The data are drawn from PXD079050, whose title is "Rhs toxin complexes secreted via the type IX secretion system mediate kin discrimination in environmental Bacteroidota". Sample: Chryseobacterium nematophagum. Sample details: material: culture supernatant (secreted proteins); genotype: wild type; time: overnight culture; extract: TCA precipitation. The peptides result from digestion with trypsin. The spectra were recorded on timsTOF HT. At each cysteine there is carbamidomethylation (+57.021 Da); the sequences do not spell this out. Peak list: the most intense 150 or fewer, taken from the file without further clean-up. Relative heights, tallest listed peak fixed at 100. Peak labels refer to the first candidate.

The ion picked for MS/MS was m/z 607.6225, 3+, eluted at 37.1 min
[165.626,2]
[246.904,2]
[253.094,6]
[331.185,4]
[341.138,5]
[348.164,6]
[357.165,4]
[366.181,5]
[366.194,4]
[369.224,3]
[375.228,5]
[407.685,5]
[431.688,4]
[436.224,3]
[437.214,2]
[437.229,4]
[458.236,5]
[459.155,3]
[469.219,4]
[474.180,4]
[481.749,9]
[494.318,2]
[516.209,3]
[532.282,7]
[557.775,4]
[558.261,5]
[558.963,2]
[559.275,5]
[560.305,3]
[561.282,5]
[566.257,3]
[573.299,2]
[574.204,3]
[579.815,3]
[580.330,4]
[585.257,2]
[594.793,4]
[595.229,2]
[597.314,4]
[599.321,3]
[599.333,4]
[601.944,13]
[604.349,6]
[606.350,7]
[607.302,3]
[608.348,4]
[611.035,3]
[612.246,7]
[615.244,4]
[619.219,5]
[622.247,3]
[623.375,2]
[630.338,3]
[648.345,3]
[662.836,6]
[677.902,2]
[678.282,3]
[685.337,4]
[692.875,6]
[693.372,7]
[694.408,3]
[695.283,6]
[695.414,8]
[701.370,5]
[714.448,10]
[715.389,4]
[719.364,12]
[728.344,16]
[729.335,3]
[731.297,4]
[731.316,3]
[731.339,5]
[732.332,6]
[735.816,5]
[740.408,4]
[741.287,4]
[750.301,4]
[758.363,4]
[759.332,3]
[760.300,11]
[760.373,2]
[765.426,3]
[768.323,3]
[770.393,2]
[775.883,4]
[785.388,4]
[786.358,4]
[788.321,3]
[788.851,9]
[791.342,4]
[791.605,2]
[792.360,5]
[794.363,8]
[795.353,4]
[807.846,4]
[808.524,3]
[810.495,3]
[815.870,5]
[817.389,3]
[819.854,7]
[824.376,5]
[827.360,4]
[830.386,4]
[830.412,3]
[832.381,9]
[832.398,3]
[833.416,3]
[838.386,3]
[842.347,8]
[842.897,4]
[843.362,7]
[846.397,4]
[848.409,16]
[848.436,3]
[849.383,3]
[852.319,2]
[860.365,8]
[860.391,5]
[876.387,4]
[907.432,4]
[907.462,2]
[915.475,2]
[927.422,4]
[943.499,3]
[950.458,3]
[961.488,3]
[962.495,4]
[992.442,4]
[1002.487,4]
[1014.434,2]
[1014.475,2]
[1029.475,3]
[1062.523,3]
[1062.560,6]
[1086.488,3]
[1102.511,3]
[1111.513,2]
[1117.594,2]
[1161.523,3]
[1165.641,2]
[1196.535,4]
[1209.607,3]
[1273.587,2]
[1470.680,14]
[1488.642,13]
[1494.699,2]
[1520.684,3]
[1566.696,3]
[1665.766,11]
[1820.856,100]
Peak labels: 604.35: y5+, 719.36: y6+ +N[Deamidated], 848.41: y7+ +E, 961.49: y8+ +I, 1062.56: y9+ +T, 1209.61: y10+ +F, 662.84: y11++ +D, 728.34: y12++ +M, 253.09: b2+ +HD, 366.18: b3+ +L, 612.25: b5+ +MD, 860.37: b7+ +FT, 1102.51: b9+ +IE, 1488.64: b12+ +N[Deamidated]RD, 794.36: b13++ +V, 701.37: y6-H2O+, 830.39: y7-H2O+, 943.50: y8-H2O+, 775.88: y13-H2O++, 1665.77: y14-H2O+, 348.16: b3-H2O+, 842.35: b7-H2O+, 735.82: b12-H2O++, 601.94: precursor-NH3+++, 1820.86: precursor+, 458.24: int(RDVS), 516.21: int(EN[Deamidated]RD)
Peptide: HDLMDFTIEN[Deamidated]RDVSK (secure)
Mods: deamidation on N10
Chemical formula: C77H121N21O28S
Calculated monoisotopic mass: 1819.8411 Da
Error: +2.5 ppm
Explained intensity: 37%
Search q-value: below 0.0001
Source protein: T9SS C-terminal target domain-containing protein (D1632_13320, A0A3M7L755)
Taxon: Chryseobacterium nematophagum
Measured neutral mass: 1819.846 Da